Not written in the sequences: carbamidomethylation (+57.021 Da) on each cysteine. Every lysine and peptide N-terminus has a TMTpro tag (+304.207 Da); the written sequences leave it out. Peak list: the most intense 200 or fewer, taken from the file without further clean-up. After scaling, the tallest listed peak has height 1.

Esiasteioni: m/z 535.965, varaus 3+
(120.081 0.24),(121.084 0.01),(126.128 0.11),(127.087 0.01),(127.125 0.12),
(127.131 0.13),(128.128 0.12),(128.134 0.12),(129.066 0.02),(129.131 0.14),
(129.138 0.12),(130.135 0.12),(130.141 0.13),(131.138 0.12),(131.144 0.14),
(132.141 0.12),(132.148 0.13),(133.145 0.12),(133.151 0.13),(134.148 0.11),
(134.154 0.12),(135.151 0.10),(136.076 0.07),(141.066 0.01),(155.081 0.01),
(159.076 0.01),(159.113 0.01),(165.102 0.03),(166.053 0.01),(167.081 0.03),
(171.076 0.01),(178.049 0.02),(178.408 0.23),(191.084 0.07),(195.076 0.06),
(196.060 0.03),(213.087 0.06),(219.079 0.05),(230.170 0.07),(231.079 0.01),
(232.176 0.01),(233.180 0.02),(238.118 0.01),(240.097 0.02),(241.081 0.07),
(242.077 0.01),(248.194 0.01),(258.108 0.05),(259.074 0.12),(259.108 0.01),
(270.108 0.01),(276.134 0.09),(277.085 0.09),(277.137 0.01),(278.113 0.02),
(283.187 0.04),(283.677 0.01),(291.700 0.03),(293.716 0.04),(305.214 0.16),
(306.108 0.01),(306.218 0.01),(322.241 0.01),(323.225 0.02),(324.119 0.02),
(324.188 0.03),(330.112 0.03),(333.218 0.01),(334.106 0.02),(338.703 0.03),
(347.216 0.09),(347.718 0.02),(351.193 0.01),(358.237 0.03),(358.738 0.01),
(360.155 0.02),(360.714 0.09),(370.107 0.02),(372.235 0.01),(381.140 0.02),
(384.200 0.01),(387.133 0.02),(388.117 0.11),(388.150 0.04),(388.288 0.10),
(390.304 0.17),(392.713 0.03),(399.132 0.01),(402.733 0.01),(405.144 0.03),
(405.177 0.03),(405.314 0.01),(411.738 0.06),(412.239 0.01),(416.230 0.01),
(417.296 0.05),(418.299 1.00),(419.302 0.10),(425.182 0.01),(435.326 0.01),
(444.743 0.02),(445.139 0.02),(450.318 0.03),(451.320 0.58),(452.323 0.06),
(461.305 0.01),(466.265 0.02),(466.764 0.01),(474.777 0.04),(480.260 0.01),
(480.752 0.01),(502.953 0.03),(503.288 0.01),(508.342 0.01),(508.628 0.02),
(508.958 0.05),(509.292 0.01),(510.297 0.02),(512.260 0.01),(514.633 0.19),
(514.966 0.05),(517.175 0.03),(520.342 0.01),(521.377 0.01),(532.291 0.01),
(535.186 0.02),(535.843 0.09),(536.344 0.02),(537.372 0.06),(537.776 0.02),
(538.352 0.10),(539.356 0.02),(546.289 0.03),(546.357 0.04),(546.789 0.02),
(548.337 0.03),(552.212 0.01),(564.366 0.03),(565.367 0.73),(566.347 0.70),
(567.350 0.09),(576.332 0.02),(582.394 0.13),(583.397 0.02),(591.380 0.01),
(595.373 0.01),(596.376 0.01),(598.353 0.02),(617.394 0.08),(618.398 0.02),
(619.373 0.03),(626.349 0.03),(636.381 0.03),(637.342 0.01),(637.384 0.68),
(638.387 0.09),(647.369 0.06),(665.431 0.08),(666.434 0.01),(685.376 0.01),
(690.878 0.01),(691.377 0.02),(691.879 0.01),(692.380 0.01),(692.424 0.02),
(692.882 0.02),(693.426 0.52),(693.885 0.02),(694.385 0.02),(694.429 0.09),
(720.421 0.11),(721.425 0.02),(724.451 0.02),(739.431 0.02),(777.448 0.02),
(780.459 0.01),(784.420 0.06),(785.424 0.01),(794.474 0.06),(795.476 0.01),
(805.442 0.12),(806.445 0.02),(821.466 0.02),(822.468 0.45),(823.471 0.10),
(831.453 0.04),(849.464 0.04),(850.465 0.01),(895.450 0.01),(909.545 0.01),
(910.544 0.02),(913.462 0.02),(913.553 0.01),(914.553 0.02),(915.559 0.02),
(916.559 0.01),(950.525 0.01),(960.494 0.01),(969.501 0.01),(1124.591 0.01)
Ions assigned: 120.081 Imm-F | 121.084 Imm-F 13C | 126.128 tag reporter | 127.125 tag reporter | 127.131 tag reporter | 128.128 tag reporter | 128.134 tag reporter | 129.131 tag reporter | 129.138 tag reporter | 130.135 tag reporter | 130.141 tag reporter | 131.138 tag reporter | 131.144 tag reporter | 132.141 tag reporter | 132.148 tag reporter | 133.145 tag reporter | 133.151 tag reporter | 134.148 tag reporter | 134.154 tag reporter | 135.151 tag reporter | 191.084 int. M[+15.9949]A-CO | 219.079 int. M[+15.9949]A | 240.097 int. QE-H2O | 258.108 int. QE | 259.074 int. EM[+15.9949]-H2O | 276.134 int. FQ | 277.085 int. EM[+15.9949] | 277.137 int. FQ 13C | 283.677 y_2++ | 305.214 whole tag | 306.218 whole tag 13C | 334.106 int. M[+15.9949]AD | 360.714 y_4-CH4SO++ | 384.200 y_4-NH3++ | 387.133 int. QEM[+15.9949]-H2O | 390.304 a_1 | 392.713 y_4++ | 405.144 int. QEM[+15.9949] | 405.177 int. FQE | 418.299 b_1 | 419.302 b_1 13C | 451.320 y_1 | 452.323 y_1 13C | 512.260 y_6-H2O++ | 514.633 parent-CH4SO+++ | 514.966 parent-CH4SO+++ 13C | 548.337 y_2-H2O | 552.212 int. FQEM[+15.9949] | 565.367 b_2 | 566.347 y_2 | 567.350 y_2 13C | 619.373 y_3-H2O | 637.384 y_3 | 638.387 y_3 13C | 665.431 a_3 | 666.434 a_3 13C | 693.426 b_3 | 694.429 b_3 13C | 720.421 y_4-CH4SO | 721.425 y_4-CH4SO 13C | 784.420 y_4 | 785.424 y_4 13C | 794.474 a_4 | 795.476 a_4 13C | 805.442 b_4-NH3 | 806.445 b_4-NH3 13C | 822.468 b_4 | 823.471 b_4 13C | 849.464 y_5-CH4SO | 850.465 y_5-CH4SO 13C | 895.450 y_5-H2O | 913.462 y_5 | 969.501 b_5 | 1124.591 y_7-CH4SO
Candidate: IFQEM[+15.9949]ADK
Assignment confidence: 0.99
Could also be: n/a
Chemical formula: C59[13C]14H118N12[15N]4O21S
Calculated monoisotopic mass: 1604.8729 Da
Explained intensity: 74%
Backbone bonds with an ion: 7 of 7
Taxon: Homo sapiens
Residues the ladder does not order: none

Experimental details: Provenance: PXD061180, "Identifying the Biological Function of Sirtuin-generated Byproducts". The sample was taken from Homo sapiens. Conditions of this sample: strain: HCT116; material: cell lysate; extract: soluble fraction after 48-58 °C heat gradient; multiplexed treatments: water control, O-acetyl-ADP-ribose, ADP-ribose, nicotinamide, NAD, AMP (1 mM each). Protease for the digest: trypsin. Mass spectrometer: Orbitrap Fusion Lumos. Fragmentation method: HCD.